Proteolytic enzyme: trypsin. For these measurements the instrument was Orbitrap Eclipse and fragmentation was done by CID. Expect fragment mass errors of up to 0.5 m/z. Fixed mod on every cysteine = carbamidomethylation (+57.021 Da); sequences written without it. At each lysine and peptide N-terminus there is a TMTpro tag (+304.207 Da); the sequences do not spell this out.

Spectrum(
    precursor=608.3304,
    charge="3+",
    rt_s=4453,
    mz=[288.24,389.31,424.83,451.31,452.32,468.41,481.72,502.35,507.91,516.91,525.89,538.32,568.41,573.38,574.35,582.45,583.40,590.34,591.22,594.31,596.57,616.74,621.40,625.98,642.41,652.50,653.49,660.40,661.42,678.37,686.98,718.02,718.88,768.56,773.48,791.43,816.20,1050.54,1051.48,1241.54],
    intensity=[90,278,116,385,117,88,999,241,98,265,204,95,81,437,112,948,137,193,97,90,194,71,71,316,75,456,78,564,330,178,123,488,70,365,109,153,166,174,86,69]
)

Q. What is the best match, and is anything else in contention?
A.
1) EDELGSDISALTLR [very strong]

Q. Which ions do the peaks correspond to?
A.
| m/z | ion |
|---|---|
| 582.45 | b8²⁺ |
| 660.40 | y6 |
| 718.02 | b11²⁺ |
| 652.50 | b10-H2O²⁺ |
| 573.38 | y5 |
| 768.56 | b12²⁺ |
| 625.98 | b9²⁺ |
| 389.31 | y3 |
| 516.91 | y10²⁺ or b7-H2O²⁺ |
| 502.35 | y4 |
| 525.89 | b7²⁺ |
| 678.37 | b3 |
| 1050.54 | b7 |
| 816.20 | b13-H2O²⁺ |
| 791.43 | b4 |
| 424.83 | b5²⁺ |
| 574.35 | y5 isotope |
| 773.48 | y7 |
| 507.91 | y10-H2O²⁺ |
| 288.24 | y2 |
| 468.41 | b6²⁺ |
| 1051.48 | b7 isotope |
| 642.41 | y6-H2O |
| 616.74 | b9-H2O²⁺ |

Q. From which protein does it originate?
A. A-kinase anchor protein 9 (AKAP9, Q99996), residues 2594 to 2607.

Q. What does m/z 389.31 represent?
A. m/z 389.31 represents y3, namely the last 3 residues (TLR), charge 1+.

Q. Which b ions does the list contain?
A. b3, b4, b5, b6, b7, b8, b9, b11 and b12.

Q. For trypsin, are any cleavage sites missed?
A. None.